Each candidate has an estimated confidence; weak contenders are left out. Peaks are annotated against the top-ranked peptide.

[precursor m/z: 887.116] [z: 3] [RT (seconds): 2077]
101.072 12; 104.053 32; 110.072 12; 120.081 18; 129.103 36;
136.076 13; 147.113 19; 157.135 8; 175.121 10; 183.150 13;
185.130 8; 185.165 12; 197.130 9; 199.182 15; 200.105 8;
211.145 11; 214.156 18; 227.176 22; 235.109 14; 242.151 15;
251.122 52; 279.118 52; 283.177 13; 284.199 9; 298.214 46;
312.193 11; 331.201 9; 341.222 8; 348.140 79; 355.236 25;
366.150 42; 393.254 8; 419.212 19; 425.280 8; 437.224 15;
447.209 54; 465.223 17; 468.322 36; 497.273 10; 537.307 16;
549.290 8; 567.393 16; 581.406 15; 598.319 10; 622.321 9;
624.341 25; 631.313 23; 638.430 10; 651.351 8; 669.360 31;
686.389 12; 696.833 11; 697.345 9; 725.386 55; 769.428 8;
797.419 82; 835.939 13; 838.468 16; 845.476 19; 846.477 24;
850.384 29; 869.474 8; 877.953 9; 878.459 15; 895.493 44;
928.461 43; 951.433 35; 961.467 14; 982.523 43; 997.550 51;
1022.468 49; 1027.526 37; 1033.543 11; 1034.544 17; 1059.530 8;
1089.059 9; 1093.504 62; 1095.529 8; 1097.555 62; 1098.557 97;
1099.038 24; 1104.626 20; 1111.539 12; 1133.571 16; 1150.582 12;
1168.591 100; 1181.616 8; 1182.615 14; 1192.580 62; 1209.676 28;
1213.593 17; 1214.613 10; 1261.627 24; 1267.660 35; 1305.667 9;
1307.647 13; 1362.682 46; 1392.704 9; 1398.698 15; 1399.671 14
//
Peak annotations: y1 147.113; y3 393.254; y3 2+ 197.130; y5 537.307; y6 624.341; y7 725.386; y8 838.468; y9 895.493; y10 982.523; y11 1097.555; y12 1168.591; y13 1267.660; y14 1398.698; b2 279.118; b3 366.150; b4 465.223; b11 1133.571; b12 1261.627; b12 2+ 631.313; b13 2+ 696.833; y1-H2O 129.103; y9-NH3 878.459; y12-H2O 1150.582; y22-H2O 2+ 1089.059; b3-H2O 348.140; b4-H2O 447.209; b12-H2O 2+ 622.321; a2 251.122; a4 437.224; int(PGK) 283.177; int(PGKVD) 497.273; int(PGKVDT) 598.319; imm(Q) 101.072; imm(M) 104.053; imm(F) 120.081
Leading candidate: MFSVPGKVDTAQMVADSGITSGSFVK
Confidence: 99%
Elemental formula: C116H187N29O38S2
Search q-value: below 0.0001
Precursor neutral mass: 2658.326 Da

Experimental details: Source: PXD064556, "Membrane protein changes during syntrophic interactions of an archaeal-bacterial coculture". Species in the dataset: Nitratidesulfovibrio vulgaris str. Hildenborough and Methanococcus maripaludis S2. Sample conditions: material: whole cells; medium: CCMA medium, anaerobic, 37 °C; time: stationary phase. The digest was prepared with trypsin. Run on Orbitrap Exploris 480, fragmented with HCD.